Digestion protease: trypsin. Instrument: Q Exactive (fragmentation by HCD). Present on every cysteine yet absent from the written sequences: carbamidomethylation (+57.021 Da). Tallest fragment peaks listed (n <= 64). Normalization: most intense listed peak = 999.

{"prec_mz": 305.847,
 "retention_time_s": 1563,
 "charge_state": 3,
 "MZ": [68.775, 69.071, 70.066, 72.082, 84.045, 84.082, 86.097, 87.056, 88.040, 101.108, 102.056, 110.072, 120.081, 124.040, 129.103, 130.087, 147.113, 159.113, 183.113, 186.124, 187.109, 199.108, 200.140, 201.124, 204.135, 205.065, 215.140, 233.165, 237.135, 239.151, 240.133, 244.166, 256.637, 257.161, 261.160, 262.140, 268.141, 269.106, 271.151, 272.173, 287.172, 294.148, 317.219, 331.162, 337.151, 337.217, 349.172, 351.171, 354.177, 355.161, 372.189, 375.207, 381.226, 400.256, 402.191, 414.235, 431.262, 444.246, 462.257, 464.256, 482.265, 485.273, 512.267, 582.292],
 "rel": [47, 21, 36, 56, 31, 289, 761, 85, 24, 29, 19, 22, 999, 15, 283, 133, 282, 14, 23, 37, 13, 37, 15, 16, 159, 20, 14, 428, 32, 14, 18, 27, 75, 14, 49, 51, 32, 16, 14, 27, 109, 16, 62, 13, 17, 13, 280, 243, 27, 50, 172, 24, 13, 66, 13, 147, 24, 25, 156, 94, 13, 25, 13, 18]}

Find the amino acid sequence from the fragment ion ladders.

At charge 3+, a precursor m/z of 305.847 gives a neutral mass of 914.519 Da.

Starting from water plus a proton (19.018), the y series reads from the C-terminus:
y1 147.113: +128.095 = K
y2 204.135: +57.022 = G
y3 317.219: +113.084 = L/I
y4 431.262: +114.043 = N
Last y ion to whole peptide (MH+): 484.26 = a gap (residues unknown)

b ladder as read from the N-terminus, with a proton (1.007) as the base:
b2 257.161: +256.154 = a gap, perhaps K + Q
b3 372.189: +115.028 = D
b4 485.273: +113.084 = L/I

Sequence with mass gaps: <gap 256.154>DLNLGK. Read L as L or I.

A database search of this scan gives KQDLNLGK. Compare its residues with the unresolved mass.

256.154 Da is KQ, whose residues add up to 256.154.
Total: 914.519 Da calculated, 914.519 Da from the precursor.

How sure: high
Interpreted peaks: 86.10 is L/I immonium | 84.08 is K-NH3 immonium | 129.10 is y1-H2O | 147.11 is y1 | 372.19 is b3 | 204.14 is y2 | 414.24 is y4-NH3 | 130.09 is y1-NH3 | 87.06 is N immonium | 317.22 is y3 | 355.16 is b3-NH3 | 186.12 is y2-H2O | 84.05 is Q-NH3 immonium | 101.11 is a1 | 354.18 is b3-H2O | 485.27 is b4 | 88.04 is D immonium | 431.26 is y4 | 240.13 is b2-NH3 | 582.29 is b5-NH3 | 239.15 is b2-H2O | 159.11 is y3++ | 257.16 is b2 | 187.11 is y2-NH3